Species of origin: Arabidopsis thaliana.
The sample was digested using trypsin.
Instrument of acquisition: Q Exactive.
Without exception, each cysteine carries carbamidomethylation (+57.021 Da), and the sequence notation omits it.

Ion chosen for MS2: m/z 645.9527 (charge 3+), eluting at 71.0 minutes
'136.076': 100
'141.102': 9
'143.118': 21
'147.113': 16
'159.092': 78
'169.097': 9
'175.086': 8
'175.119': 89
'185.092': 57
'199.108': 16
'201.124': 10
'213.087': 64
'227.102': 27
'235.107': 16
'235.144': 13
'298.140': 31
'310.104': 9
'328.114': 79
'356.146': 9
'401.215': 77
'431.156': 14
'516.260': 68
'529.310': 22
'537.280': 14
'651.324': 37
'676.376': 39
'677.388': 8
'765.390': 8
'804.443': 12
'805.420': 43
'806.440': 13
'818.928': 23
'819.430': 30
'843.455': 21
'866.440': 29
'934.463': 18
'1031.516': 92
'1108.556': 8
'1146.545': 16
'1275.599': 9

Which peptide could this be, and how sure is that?
DPDFWEDPEEFKPER - 99%

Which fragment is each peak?
1031.52 is y8, 175.12 is y1, 328.11 is b3, 159.09 is Imm-W, 401.22 is y3, 516.26 is y8 2+, 213.09 is b2, 185.09 is a2, 805.42 is y6, 676.38 is y5, 227.10 is internal-PE, 529.31 is y4, 934.46 is y7, 199.11 is internal-PE-CO, 1146.55 is y9, 431.16 is internal-WED, 356.15 is internal-PEE, 310.10 is b3-H2O

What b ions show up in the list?
b2 and b3.